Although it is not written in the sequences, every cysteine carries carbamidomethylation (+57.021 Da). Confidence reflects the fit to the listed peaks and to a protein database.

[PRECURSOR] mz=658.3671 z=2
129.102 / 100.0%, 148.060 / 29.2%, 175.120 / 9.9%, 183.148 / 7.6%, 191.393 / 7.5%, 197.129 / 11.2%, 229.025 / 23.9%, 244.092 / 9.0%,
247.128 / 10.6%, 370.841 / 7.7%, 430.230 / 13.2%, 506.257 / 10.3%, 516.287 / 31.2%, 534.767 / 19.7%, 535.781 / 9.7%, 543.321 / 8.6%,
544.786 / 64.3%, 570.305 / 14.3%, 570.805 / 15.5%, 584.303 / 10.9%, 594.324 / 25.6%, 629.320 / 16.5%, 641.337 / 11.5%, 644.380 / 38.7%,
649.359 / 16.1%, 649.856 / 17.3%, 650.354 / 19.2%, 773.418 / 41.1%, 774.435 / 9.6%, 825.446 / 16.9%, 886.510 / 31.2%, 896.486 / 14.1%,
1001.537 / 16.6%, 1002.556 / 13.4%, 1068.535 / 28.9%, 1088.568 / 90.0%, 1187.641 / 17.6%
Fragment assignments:
175.120,y1 +R
516.287,y5
644.380,y6 +K
773.418,y7 +E
886.510,y8 +L
1001.537,y9 +D
1088.568,y10 +S
544.786,y10^2
1187.641,y11 +V
594.324,y11^2
430.230,b4
543.321,b5 +L
535.781,y10-18^2
649.359,p-18^2
649.856,p-17^2
650.354,p-17^2+i
Ranked matches:
1. KVSDLEKAAAQR [almost certain, 99%]
Formula: C55H98N18O19
Bond coverage: 8 of 11
Protein match: Spectrin alpha chain, non-erythrocytic 1 (SPTAN1, Q13813)
Species: Homo sapiens

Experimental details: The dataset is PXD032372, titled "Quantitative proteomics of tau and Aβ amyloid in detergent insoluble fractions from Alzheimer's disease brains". The sample is from Homo sapiens. Cleavage enzyme: Lys-N. Fragmentation was carried out by HCD, with Orbitrap Eclipse as the instrument.